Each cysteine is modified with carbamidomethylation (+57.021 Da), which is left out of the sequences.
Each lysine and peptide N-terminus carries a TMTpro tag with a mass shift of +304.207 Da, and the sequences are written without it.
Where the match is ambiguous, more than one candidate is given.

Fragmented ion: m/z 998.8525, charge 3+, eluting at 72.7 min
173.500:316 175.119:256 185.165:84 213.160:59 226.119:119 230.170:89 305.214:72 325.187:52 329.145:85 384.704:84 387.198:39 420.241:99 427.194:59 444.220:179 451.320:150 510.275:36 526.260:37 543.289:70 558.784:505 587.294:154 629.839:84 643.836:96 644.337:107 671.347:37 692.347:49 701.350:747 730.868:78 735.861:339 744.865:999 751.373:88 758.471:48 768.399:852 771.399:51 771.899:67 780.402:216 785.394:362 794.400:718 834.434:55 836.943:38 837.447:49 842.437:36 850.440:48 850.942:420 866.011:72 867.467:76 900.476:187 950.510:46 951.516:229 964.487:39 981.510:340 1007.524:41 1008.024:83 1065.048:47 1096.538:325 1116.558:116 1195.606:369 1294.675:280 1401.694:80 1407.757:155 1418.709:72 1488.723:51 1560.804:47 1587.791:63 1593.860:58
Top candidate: DRPQEADGIDSVIVVDNVPQVGPDR
Reliability: 99%
Lower-ranked matches: none in contention
Modifications: only the fixed ones
Formula: C121[13C]7H209N35[15N]2O45
Calculated monoisotopic mass: 2993.5379 Da
Error: -0.7 ppm
Share of listed intensity explained: 83%
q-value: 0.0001
From protein: Eukaryotic translation initiation factor 3 subunit B (Eif3b, Q4G061)
Neutral mass: 2993.536 Da
Order taken from the database: R2-D7, P23-D24
Fragment annotation: y1 = 175.119, y3 = 387.198, y4 = 444.220, y5 = 543.289, y6 = 671.347, y7 = 768.399, y7^2 = 384.704, y8 = 867.467, y9 = 981.510, y10 = 1096.538, y11 = 1195.606, y12 = 1294.675, y13 = 1407.757, y15 = 1593.860, b1 = 420.241, b7 = 1116.558, b7^2 = 558.784, b8^2 = 587.294, b9^2 = 643.836, b10 = 1401.694, b10^2 = 701.350, b11 = 1488.723, b11^2 = 744.865, b12 = 1587.791, b12^2 = 794.400, b13^2 = 850.942, b14^2 = 900.476, b16^2 = 1007.524, y4-NH3 = 427.194, y5-NH3 = 526.260, y7-NH3 = 751.373, y8-NH3 = 850.440, y9-NH3 = 964.487, b10-H2O^2 = 692.347, b11-H2O^2 = 735.861, b12-H2O^2 = 785.394, internal VI-CO = 185.165, internal VI = 213.160, internal PQ = 226.119, internal VPQ = 325.187, internal QEA = 329.145, whole tag = 305.214, b9^2+i = 644.337, b16^2+i = 1008.024

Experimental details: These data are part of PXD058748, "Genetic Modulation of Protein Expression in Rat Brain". The sample under study is from Rattus norvegicus. Recorded for this sample: material: whole brain. Digestion of the proteins employed trypsin. Instrument: Orbitrap Fusion; fragmentation: HCD.